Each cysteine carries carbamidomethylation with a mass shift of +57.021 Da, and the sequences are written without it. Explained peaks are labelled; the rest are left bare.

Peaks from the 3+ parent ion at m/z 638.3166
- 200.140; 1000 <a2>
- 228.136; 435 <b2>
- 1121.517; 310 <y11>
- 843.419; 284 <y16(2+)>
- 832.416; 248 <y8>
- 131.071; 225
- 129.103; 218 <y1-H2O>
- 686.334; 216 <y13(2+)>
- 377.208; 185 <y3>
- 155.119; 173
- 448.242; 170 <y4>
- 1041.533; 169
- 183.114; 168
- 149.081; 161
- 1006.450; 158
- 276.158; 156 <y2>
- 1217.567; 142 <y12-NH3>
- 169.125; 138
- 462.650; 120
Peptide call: NLSVQHLDSSAANQATEK (high, 90%)
Modifications: none | Calculated mass: 1911.9286 Da | Error: -0.3 ppm | Share of listed intensity explained: 72% | Backbone bonds with an ion: 7 of 17 | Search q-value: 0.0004 | Observed mass: 1911.928 Da

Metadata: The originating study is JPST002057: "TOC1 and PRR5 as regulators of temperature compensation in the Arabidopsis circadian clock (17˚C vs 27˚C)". The analysed material came from Arabidopsis thaliana. For digestion, trypsin was used. Acquisition details: instrument Orbitrap Exploris 480, fragmentation HCD.